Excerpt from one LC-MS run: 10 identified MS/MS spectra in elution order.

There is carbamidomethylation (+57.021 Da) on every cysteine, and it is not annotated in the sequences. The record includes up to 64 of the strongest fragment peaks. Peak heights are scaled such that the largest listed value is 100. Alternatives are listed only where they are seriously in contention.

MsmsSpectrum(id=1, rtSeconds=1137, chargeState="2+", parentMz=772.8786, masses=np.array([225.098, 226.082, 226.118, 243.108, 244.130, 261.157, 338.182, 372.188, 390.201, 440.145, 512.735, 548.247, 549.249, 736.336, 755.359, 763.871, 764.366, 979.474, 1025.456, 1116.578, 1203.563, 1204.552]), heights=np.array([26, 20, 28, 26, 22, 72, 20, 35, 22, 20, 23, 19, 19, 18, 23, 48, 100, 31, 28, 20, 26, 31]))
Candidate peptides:
  QNVSHTNFNIENK, fairly confident, 90%
Formula: C65H101N21O23
Precursor error: +3.1 ppm
Bonds covered: 5 of 12
Stretches of unproven order: Q1-N2, S4-H5, T6-I10, N12-K13
Fragment annotation: 225.098 (b2-H2O), 226.082 (b2-NH3), 243.108 (b2), 244.130 (y2-NH3), 261.157 (y2), 372.188 (y3-H2O), 390.201 (y3), 512.735 (b9-H2O 2+), 548.247 (b5-H2O), 549.249 (b5-NH3), 763.871 (prec-H2O 2+), 764.366 (prec-NH3 2+), 979.474 (y8), 1025.456 (b9-NH3), 1203.563 (y10)

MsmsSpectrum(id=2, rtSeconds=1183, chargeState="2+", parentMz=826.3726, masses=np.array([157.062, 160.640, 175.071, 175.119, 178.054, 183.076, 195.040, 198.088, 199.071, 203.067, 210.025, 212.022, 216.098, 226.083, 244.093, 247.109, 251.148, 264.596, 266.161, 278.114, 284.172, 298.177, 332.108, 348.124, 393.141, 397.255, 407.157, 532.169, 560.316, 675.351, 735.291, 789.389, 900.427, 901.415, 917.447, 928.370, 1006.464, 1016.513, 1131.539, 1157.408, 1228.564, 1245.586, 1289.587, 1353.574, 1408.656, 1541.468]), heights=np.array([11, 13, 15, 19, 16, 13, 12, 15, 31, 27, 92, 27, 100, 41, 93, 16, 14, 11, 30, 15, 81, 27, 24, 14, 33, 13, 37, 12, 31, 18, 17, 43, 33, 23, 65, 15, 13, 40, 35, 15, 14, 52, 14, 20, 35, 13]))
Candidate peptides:
  NEYNDVQNDYIHK, confident, 99%
Formula: C71H102N20O26
Precursor error: +2.0 ppm
Bonds covered: 10 of 12
Stretches of unproven order: N1-E2, H12-K13
Fragment annotation: 216.098 (a2), 226.083 (b2-H2O), 244.093 (b2), 266.161 (y2-H2O), 278.114 (int(YN)), 284.172 (y2), 393.141 (int(YND)), 397.255 (y3), 407.157 (b3), 560.316 (y4), 675.351 (y5), 735.291 (b6), 789.389 (y6), 900.427 (y7-NH3), 917.447 (y7), 1016.513 (y8), 1131.539 (y9), 1228.564 (y10-NH3), 1245.586 (y10), 1408.656 (y11)

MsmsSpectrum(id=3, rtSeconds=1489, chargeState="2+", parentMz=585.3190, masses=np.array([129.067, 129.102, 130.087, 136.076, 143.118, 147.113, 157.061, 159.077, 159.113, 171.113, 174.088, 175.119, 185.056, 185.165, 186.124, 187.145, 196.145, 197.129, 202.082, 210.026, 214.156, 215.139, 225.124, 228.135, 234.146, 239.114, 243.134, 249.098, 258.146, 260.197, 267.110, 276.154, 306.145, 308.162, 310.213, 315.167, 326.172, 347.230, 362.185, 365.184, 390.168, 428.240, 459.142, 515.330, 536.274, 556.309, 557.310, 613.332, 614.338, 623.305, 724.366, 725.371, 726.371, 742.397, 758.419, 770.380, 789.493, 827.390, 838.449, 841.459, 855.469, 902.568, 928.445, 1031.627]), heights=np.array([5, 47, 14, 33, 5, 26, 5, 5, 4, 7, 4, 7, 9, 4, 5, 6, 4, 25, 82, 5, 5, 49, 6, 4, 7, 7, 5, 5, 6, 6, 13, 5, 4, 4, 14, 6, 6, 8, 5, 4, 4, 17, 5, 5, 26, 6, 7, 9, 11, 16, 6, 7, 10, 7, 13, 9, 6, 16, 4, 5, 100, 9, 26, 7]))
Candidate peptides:
  SNIPNENILR, confident, 99%
Formula: C49H84N16O17
Precursor error: +2.9 ppm
Bonds covered: 5 of 9
Stretches of unproven order: S1-N2, N5-E6, N7-L9
Fragment annotation: 174.088 (a2), 175.119 (y1), 185.056 (b2-NH3), 202.082 (b2), 315.167 (b3), 428.240 (y7 2+), 515.330 (y4), 758.419 (y6), 838.449 (y7-NH3), 855.469 (y7)
Likely co-fragmented peptide: EITGFSPYEK [z=2] - 147.113 (y1), 243.134 (b2), 276.154 (y2), 536.274 (y4), 623.305 (y5), 827.390 (y7), 928.445 (y8)

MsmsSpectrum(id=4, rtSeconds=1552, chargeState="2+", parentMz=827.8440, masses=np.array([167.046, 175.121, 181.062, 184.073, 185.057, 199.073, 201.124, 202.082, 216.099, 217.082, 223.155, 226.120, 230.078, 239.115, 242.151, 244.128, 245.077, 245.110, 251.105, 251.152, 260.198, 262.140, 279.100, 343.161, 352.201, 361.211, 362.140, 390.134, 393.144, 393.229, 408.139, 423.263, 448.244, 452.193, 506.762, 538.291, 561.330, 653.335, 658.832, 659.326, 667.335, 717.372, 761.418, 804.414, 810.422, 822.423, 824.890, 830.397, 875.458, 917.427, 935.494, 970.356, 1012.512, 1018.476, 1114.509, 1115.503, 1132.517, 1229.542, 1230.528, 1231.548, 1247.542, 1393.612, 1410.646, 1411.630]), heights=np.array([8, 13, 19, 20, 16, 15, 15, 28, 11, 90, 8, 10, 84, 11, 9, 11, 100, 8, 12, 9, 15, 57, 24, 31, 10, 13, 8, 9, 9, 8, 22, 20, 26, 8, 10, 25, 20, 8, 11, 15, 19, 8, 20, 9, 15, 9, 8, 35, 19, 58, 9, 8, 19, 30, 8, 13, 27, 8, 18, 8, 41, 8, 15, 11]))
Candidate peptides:
  DEYDNTSYEDYIK, confident, 99%
Formula: C72H99N15O30
Precursor error: +3.2 ppm
Bonds covered: 10 of 12
Stretches of unproven order: D1-E2, I12-K13
Fragment annotation: 216.099 (int(NT)), 217.082 (a2), 245.077 (b2), 251.105 (int(SY)), 260.198 (y2), 279.100 (int(YD)), 390.134 (b3-H2O), 393.144 (int(YDN)), 408.139 (b3), 423.263 (y3), 538.291 (y4), 667.335 (y5), 830.397 (y6), 917.427 (y7), 970.356 (b8-H2O), 1018.476 (y8), 1114.509 (y9-H2O), 1115.503 (y9-NH3), 1132.517 (y9), 1229.542 (y10-H2O), 1230.528 (y10-NH3), 1247.542 (y10)
Likely co-fragmented peptide: NDIQTHIIHDELNNTQNYEHAQDISVDK [z=4] - 230.078 (b2), 262.140 (y2), 343.161 (b3), 361.211 (y3), 448.244 (y4), 561.330 (y5), 804.414 (y7), 935.494 (b8), 1012.512 (y9)

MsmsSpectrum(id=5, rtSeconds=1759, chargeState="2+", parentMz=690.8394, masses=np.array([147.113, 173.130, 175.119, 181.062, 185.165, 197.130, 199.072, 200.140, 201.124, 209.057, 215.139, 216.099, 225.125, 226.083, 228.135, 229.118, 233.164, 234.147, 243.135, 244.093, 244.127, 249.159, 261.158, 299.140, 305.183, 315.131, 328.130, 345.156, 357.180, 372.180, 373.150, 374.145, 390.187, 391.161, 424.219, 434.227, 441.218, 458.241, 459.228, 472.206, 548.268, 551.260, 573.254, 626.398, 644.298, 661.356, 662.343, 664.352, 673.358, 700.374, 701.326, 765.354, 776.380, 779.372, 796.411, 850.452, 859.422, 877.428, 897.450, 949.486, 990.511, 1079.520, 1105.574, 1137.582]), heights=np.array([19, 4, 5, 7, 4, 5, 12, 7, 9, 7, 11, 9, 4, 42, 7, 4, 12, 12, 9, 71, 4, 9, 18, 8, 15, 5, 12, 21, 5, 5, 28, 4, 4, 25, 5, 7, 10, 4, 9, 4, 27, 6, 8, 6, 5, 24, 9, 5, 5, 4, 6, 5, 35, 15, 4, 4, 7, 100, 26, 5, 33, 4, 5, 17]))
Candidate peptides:
  ENFLTDINEASK, confident, 99%
Formula: C59H93N15O23
Precursor error: +5.3 ppm
Bonds covered: 10 of 11
Stretches of unproven order: E1-N2
Fragment annotation: 147.113 (y1), 197.130 (int(LT-H2O)), 200.140 (int(IN-CO)), 201.124 (int(DI-CO)), 215.139 (int(LT)), 216.099 (a2), 226.083 (b2-H2O), 228.135 (int(IN)), 229.118 (int(DI)), 233.164 (int(FL-CO)), 234.147 (y2), 244.093 (b2), 261.158 (int(FL)), 305.183 (y3), 315.131 (int(NEA)), 357.180 (int(INE)), 373.150 (b3-H2O), 391.161 (b3), 434.227 (y4), 472.206 (int(DINE)), 548.268 (y5), 661.356 (y6), 776.380 (y7), 859.422 (y8-H2O), 877.428 (y8), 990.511 (y9), 1137.582 (y10)

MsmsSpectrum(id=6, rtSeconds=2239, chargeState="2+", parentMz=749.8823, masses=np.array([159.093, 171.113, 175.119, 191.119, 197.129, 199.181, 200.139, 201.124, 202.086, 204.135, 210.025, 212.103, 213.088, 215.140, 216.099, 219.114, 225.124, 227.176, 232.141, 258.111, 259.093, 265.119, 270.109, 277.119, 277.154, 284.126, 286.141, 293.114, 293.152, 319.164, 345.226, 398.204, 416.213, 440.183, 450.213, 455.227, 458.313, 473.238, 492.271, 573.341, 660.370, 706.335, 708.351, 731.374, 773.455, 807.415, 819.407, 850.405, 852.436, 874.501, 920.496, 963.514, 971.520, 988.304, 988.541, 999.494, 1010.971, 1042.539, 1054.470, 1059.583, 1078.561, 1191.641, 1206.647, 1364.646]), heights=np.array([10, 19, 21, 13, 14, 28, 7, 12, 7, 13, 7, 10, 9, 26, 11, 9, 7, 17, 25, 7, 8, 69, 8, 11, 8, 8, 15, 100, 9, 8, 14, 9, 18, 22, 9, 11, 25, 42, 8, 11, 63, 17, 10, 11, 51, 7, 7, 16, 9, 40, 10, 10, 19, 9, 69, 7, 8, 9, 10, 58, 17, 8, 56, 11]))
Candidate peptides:
  YEFANTISDIIGR, confident, 99%
Formula: C67H103N17O22
Precursor error: +2.5 ppm
Bonds covered: 11 of 12
Stretches of unproven order: Y1-E2
Fragment annotation: 171.113 (int(IG)), 175.119 (y1), 191.119 (int(FA-CO)), 197.129 (int(TI-H2O)), 199.181 (int(II-CO)), 201.124 (int(IS)), 215.140 (int(TI)), 216.099 (int(NT)), 219.114 (int(FA)), 227.176 (int(II)), 232.141 (y2), 265.119 (a2), 277.119 (int(EF)), 293.114 (b2), 345.226 (y3), 416.213 (int(NTIS)), 440.183 (b3), 458.313 (y4), 573.341 (y5), 660.370 (y6), 773.455 (y7), 874.501 (y8), 971.520 (y9-NH3), 988.541 (y9), 1059.583 (y10), 1206.647 (y11)

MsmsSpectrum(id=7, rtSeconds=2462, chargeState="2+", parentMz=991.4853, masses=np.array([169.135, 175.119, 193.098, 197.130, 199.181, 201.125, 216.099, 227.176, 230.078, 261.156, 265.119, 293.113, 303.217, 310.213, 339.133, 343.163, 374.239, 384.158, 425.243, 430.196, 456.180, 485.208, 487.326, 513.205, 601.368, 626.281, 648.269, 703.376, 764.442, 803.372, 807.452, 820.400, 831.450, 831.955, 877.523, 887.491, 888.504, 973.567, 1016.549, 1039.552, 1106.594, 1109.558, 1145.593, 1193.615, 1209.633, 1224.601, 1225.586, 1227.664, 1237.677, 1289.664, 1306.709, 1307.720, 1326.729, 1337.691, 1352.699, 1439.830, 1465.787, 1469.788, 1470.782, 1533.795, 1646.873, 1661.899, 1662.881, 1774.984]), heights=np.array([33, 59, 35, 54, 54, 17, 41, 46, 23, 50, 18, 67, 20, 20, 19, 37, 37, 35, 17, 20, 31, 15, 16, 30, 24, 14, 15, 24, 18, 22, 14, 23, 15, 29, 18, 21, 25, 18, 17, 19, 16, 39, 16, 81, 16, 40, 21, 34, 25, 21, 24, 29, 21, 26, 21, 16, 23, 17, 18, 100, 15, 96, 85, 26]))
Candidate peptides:
  GYYEYISNDLYNILNK, confident, 99%
Formula: C92H132N20O29
Precursor error: +4.6 ppm
Bonds covered: 11 of 15
Stretches of unproven order: G1-Y3, N8-D9, N15-K16
Fragment annotation: 193.098 (a2), 261.156 (y2), 343.163 (int(NDL)), 374.239 (y3), 384.158 (b3), 430.196 (int(ISND)), 456.180 (int(YYE)), 485.208 (a4), 487.326 (y4), 513.205 (b4), 601.368 (y5), 764.442 (y6), 877.523 (y7), 1106.594 (y9), 1193.615 (y10), 1289.664 (y11-NH3), 1306.709 (y11), 1307.720 (y11 isotope), 1469.788 (y12), 1470.782 (y12 isotope)

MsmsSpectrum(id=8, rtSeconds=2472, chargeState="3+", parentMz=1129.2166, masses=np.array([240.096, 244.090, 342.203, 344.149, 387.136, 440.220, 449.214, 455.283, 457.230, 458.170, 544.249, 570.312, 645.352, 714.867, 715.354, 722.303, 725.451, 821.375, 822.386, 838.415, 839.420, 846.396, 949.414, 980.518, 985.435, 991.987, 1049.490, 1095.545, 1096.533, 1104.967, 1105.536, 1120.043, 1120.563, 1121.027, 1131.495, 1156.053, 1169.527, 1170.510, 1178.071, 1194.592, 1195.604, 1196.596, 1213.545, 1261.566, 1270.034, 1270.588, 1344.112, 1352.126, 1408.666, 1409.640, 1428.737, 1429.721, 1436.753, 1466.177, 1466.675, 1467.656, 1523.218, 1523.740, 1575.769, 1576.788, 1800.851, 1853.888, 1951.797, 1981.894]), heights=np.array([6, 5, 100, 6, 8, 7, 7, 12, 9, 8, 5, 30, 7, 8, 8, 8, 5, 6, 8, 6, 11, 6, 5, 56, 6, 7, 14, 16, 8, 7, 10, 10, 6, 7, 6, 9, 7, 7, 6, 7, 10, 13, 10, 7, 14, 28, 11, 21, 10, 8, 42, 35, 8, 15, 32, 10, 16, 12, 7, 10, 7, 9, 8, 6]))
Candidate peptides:
  DIILDIYNDTLDENYFPHVDPTHQQEIK, confident, 99%
Formula: C152H225N37O51
Precursor error: +3.8 ppm
Bonds covered: 14 of 27
Stretches of unproven order: D1-I3, L11-Y15, P17-H18, P21-H23, Q24-K28
Fragment annotation: 342.203 (b3), 449.214 (int(PHVD)), 455.283 (b4), 570.312 (b5), 645.352 (y5), 714.867 (y12 2+), 980.518 (y8), 1095.545 (y9), 1096.533 (b18 2+), 1105.536 (y18 2+), 1156.053 (y19 2+), 1194.592 (y10), 1195.604 (y10 isotope), 1213.545 (y20 2+), 1261.566 (y21-H2O 2+), 1270.588 (y21 2+), 1352.126 (y22 2+), 1408.666 (y23 2+), 1428.737 (y12), 1466.177 (y24 2+), 1466.675 (y24 2+ isotope), 1575.769 (y13)

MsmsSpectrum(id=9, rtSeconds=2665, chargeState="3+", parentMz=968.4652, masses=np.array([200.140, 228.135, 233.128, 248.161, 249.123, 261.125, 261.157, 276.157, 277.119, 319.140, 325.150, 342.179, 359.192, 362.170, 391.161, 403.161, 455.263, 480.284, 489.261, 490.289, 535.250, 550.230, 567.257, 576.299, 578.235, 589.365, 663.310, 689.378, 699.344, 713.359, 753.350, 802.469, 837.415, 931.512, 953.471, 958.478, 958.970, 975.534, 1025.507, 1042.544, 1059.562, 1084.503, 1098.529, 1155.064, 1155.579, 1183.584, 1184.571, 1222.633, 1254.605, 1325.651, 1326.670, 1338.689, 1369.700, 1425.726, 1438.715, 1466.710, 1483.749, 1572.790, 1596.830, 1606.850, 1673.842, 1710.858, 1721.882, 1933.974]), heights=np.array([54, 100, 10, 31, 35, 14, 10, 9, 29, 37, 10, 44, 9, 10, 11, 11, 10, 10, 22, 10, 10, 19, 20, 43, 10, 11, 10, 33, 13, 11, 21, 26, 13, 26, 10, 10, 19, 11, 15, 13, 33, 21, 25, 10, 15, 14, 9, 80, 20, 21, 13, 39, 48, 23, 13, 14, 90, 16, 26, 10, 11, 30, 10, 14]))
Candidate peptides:
  FENGFIFDPYTFSPEHTVADVLETK, confident, 99%
Formula: C136H191N29O42
Precursor error: +1.2 ppm
Bonds covered: 13 of 24
Stretches of unproven order: F1-E2, G4-F5, F7-D8, P9-Y10, P14-H16, T17-D20, L22-E23, T24-K25
Fragment annotation: 248.161 (y2), 249.123 (a2), 277.119 (b2), 319.140 (int(NGF)), 359.192 (y3-H2O), 362.170 (int(PYT)), 391.161 (b3), 490.289 (y4), 578.235 (b5-NH3), 589.365 (y5), 713.359 (y13 2+), 837.415 (y15 2+), 958.478 (y17-H2O 2+), 958.970 (y17-NH3 2+), 975.534 (y9), 1098.529 (y19 2+), 1155.064 (y20 2+), 1338.689 (y12), 1425.726 (y13), 1572.790 (y14), 1673.842 (y15), 1933.974 (y17)

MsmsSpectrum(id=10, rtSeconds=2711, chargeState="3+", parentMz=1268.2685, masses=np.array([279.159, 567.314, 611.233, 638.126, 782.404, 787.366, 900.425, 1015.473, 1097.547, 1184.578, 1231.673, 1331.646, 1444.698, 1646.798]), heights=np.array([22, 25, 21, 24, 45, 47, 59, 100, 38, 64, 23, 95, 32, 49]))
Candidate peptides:
  DKGGSNDLIDPMSINIENGWSDIFSSDISQGTYVK, fairly confident, 90%
Formula: C164H252N42O60S
Precursor error: +4.1 ppm
Bonds covered: 8 of 34
Stretches of unproven order: D1-L8, I9-D10, P11-W20, S21-I23, S26-I28, S29-Q30, G31-K35
Fragment annotation: 567.314 (y5), 782.404 (y7), 787.366 (b8), 1015.473 (b10), 1097.547 (y10), 1184.578 (y11), 1331.646 (y12), 1646.798 (y15)

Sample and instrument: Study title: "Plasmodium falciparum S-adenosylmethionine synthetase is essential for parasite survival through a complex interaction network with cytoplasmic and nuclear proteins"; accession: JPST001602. Conditions of this sample: organism: Plasmodium falciparum; strain: NF54; extract: streptavidin pull-down of biotinylated proteins; method: nanoLC-MS/MS Orbitrap Exploris 480 DDA positive mode. Proteins were subjected to digestion with trypsin. MS/MS fragmentation: HCD.